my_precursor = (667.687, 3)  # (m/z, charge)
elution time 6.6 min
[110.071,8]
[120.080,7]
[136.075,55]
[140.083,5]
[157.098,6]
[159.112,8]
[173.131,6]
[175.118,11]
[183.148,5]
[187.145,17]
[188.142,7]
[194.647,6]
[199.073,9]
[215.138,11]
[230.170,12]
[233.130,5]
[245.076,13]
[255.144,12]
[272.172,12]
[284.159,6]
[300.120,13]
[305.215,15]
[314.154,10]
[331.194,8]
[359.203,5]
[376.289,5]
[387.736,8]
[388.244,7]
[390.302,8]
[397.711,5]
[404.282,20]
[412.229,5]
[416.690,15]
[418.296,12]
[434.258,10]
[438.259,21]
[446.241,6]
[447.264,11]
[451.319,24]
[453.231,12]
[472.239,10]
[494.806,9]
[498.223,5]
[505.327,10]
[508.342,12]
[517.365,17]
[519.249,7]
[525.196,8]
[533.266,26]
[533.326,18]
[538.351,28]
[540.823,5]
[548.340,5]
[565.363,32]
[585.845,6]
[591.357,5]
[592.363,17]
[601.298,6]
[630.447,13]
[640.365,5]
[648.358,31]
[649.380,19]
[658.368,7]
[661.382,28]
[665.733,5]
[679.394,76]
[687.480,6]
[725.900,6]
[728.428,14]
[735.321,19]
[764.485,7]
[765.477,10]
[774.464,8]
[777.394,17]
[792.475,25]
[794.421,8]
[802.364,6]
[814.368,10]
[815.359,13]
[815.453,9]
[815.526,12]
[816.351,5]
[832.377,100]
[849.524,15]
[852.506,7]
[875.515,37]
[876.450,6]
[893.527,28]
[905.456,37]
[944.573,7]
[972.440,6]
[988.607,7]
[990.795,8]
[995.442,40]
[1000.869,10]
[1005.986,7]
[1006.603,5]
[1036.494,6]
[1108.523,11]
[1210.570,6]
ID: (tmtpro)-VTSSITIYPSDSSSPR 99%
Mods: a TMTpro tag on the N-terminus
Calculated monoisotopic mass: 2000.0387 Da
Intensity explained: 49%
Cleavages seen: 14 of 15
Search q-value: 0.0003
Protein match: Leucine zipper protein 1 (LUZP1, Q86V48)
Species: Homo sapiens
Residues the ladder does not order: S10-D11
Assignments: 175.118 y1+, 272.172 y2+, 359.203 y3+, 446.241 y4+, 533.266 y5+, 735.321 y7+, 832.377 y8+, 416.690 y8++, 995.442 y9+, 498.223 y9++, 1108.523 y10+, 404.282 b1+, 505.327 b2+, 592.363 b3+, 679.394 b4+, 792.475 b5+, 893.527 b6+, 1006.603 b7+, 255.144 y2-NH3+, 814.368 y8-H2O+, 815.359 y8-NH3+, 661.382 b4-H2O+, 774.464 b5-H2O+, 875.515 b6-H2O+, 988.607 b7-H2O+, 376.289 a1+, 764.485 a5+, 187.145 int(IT-CO), 215.138 int(IT), 300.120 int(PSD), 136.075 Imm-Y, 305.215 whole tag
Probable second peptide in the scan: (tmtpro)-IVLGQEQDSYGGK(tmtpro) (3+), giving 451.319 y1+, 508.342 y2+, 517.365 b2+, 565.363 y3+, 630.447 b3+, 728.428 y4+, 815.453 y5+, 815.526 b5+, 944.573 b6+

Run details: Sample from Homo sapiens. Peptides were produced with trypsin as the protease. The instrument was Orbitrap Astral, and the fragmentation method was HCD.